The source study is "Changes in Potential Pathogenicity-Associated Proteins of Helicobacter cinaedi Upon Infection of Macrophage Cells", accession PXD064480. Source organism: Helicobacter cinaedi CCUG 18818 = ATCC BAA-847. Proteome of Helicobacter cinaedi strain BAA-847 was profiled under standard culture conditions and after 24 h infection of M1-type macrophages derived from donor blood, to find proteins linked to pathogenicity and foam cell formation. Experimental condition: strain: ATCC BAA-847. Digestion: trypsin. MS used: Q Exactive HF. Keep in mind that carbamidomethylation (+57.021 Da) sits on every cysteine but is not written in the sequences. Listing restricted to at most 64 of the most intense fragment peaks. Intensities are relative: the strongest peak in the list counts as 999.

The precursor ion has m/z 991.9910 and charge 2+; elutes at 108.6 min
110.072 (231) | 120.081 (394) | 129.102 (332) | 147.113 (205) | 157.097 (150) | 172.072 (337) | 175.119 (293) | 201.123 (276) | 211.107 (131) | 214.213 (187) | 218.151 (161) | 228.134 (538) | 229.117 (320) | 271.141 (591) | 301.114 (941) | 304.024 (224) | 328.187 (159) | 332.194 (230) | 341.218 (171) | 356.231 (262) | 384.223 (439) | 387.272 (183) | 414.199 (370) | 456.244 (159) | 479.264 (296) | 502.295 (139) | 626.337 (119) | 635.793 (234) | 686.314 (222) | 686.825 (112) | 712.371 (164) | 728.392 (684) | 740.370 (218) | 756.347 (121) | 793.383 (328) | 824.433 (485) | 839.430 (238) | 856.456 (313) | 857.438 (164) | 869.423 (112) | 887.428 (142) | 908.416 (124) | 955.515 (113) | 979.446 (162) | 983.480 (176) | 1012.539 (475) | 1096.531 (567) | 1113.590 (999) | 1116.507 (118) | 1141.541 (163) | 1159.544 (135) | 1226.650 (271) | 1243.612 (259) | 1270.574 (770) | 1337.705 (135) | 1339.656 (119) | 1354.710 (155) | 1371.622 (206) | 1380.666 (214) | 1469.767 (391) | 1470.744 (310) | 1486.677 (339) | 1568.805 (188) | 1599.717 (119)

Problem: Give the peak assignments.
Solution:
1096.53,y11+
824.43,y7+
120.08,immonium F
129.10,y1-H2O+
229.12,b2+
479.26,y4+
201.12,a2+
1243.61,y12+
110.07,immonium H
332.19,y3+
740.37,b6+
1380.67,y13+
147.11,y1+
983.48,precursor-NH3++
1141.54,b11-H2O+
218.15,y2+
456.24,b4+
328.19,b3+
887.43,b7+
1159.54,b11+
211.11,b2-H2O+
626.34,y5+
1339.66,b13-H2O+
869.42,b7-H2O+

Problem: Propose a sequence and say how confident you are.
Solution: EVVQFHFGGGTPTFFNAK (0.99)
Likely also present: NGEIVDQITGVQPEDVIR, charge 2, m/z 991.51; its peaks: b2+ 172.07, y1+ 175.12, b3+ 301.11, y3+ 387.27, b4+ 414.20, y4+ 502.30, y6+ 728.39, b7+ 756.35, y7+ 856.46, y8+ 955.52, y9+ 1012.54, y10+ 1113.59, y13+ 1469.77